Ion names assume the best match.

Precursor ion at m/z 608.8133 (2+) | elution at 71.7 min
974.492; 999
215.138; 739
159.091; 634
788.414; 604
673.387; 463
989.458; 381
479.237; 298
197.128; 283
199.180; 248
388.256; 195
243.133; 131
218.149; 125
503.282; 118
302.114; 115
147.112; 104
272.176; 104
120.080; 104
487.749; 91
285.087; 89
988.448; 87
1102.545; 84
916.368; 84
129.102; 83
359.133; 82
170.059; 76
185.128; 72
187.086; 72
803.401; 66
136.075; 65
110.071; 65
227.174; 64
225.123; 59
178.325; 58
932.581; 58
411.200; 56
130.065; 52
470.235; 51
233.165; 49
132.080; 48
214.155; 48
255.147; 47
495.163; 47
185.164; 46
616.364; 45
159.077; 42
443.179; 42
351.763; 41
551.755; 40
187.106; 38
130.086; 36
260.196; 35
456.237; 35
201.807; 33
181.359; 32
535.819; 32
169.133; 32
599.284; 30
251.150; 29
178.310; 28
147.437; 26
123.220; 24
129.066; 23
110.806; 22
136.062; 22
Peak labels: 147.11 (y(1) +K); 218.15 (y(2) +A); 388.26 (y(4) +GI); 503.28 (y(5) +D); 616.36 (y(6) +L); 673.39 (y(7) +G); 788.41 (y(8) +D); 974.49 (y(9) +W); 487.75 (y(9)^2); 243.13 (b(2) +EI); 129.10 (y(1)-H2O); 130.09 (y(1)-NH3); 479.24 (y(9)-NH3^2); 225.12 (b(2)-H2O); 411.20 (b(3)-H2O); 215.14 (a(2)); 185.13 (int. IA); 302.11 (int. WD); 359.13 (int. WDG); 159.09 (imm. W)
Hits: {"EIWDGLDGIAK": "99%"}
Modified residues: none
Molecular formula: C55H85N13O18
Precursor mass error: -1.2 ppm
Explained intensity: 63%
Cleavages seen: 8 of 10
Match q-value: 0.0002
Observed mass: 1215.612 Da

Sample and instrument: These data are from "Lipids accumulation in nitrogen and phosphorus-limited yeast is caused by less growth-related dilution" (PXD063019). Organisms in this study: Yarrowia lipolytica and Rhodotorula toruloides. The proteins were cleaved with trypsin. Fragmentation by HCD.